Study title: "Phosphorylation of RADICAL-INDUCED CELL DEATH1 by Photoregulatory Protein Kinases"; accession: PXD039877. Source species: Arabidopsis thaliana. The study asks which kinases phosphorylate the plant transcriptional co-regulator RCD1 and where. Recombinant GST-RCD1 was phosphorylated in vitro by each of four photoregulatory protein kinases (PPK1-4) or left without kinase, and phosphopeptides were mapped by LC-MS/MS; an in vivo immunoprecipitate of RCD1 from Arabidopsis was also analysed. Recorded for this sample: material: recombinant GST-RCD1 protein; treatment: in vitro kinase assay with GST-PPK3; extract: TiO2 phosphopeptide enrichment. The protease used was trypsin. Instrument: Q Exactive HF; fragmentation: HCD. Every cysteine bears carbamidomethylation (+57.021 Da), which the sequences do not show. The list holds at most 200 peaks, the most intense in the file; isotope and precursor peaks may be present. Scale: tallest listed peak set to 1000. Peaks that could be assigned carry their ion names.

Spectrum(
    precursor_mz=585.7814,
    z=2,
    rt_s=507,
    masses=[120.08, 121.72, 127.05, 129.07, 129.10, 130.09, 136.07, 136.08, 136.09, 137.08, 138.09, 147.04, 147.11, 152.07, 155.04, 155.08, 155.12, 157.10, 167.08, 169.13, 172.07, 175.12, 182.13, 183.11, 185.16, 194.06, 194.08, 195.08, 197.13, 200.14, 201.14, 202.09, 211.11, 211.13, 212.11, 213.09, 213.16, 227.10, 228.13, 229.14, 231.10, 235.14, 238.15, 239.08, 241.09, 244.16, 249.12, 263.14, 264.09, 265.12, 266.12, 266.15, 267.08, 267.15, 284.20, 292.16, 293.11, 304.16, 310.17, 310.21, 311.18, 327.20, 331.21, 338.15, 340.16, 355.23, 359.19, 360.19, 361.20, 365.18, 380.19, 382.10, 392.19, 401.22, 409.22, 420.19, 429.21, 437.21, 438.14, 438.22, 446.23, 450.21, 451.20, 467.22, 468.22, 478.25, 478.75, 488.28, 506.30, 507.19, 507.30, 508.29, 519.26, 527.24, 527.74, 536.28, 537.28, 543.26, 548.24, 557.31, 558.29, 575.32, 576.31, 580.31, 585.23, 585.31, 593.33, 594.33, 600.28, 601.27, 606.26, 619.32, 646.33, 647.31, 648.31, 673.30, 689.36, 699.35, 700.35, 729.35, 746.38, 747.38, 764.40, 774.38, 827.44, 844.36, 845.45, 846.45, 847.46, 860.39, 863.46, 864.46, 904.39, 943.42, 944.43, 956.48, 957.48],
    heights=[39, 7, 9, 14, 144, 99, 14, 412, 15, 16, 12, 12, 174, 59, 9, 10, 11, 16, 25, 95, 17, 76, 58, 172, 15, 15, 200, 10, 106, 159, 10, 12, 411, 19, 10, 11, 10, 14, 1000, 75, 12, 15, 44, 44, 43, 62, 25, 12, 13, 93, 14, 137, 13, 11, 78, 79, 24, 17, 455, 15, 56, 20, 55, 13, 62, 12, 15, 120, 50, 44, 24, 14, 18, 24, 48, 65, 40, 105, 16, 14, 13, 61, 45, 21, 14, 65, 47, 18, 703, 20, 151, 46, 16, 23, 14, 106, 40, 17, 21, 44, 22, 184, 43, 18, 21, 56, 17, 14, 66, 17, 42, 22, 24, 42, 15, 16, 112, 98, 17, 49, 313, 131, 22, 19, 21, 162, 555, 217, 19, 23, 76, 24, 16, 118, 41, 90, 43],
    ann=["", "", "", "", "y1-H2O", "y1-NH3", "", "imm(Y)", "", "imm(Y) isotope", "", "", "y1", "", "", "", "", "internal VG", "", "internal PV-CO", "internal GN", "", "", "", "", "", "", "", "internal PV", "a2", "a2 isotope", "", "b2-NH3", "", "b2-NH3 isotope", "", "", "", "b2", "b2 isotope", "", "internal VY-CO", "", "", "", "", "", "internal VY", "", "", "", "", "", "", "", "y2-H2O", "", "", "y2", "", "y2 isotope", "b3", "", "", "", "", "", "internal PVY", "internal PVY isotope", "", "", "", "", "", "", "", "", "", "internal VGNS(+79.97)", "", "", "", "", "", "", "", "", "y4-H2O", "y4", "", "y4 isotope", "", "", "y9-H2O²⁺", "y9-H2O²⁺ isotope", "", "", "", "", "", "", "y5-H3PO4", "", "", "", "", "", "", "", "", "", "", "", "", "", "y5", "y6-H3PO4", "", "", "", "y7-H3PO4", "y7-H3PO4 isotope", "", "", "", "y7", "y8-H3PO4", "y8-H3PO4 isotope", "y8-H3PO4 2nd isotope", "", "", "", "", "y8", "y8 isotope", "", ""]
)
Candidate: VQVGNS(+79.97)PVYK, probability 0.95
Modified residues: phosphorylation on S6; Monoisotopic mass: 1169.5482 Da; Bond coverage: 6 of 9; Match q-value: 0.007; Precursor neutral mass: 1169.548 Da; Residues whose order the peaks leave open: V1-Q2, G4-N5, P7-V8